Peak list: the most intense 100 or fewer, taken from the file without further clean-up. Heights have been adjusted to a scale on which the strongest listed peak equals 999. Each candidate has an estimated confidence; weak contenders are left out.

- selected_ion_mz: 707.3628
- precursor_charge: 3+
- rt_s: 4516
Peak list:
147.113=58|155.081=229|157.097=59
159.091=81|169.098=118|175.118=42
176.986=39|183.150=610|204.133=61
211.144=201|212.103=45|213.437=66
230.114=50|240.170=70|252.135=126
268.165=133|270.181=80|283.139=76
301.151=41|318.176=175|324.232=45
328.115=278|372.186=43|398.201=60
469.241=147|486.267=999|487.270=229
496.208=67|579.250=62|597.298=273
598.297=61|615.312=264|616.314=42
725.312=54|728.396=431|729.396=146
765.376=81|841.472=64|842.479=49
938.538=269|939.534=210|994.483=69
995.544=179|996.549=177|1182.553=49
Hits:
  VGLPDDPATQMGPIIEPANGK	99%
Modified residues: none
Calculated mass: 2119.0620 Da
Share of listed intensity explained: 91%
Bonds covered: 14 of 20
Precursor neutral mass: 2119.067 Da
Fragment assignments: y1 = 147.113; GP internal = 155.081; b2 = 157.097; PA internal = 169.098; LP-CO internal = 183.150; y2 = 204.133; LP internal = 211.144; TQ-H2O internal = 212.103; TQ internal = 230.114; GLP internal = 268.165; b3 = 270.181; PAN internal = 283.139; y3-NH3 = 301.151; y3 = 318.176; PDD internal = 328.115; y4-NH3 = 372.186; PATQ internal = 398.201; y5-NH3 = 469.241; y5 = 486.267; y5 isotope = 487.270; PDDPA internal = 496.208; b6 = 597.298; b6 isotope = 598.297; y6 = 615.312; y6 isotope = 616.314; y7 = 728.396; y7 isotope = 729.396; b8 = 765.376; y8 = 841.472; y8 isotope = 842.479; y9 = 938.538; y9 isotope = 939.534; b10 = 994.483; y10 = 995.544; y10 isotope = 996.549; b12 = 1182.553

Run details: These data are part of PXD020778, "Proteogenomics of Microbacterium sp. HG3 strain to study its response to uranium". Species of origin: Microbacterium sp. Experimental condition: strain: HG3. The proteins had been digested by trypsin. Instrument: Q Exactive HF.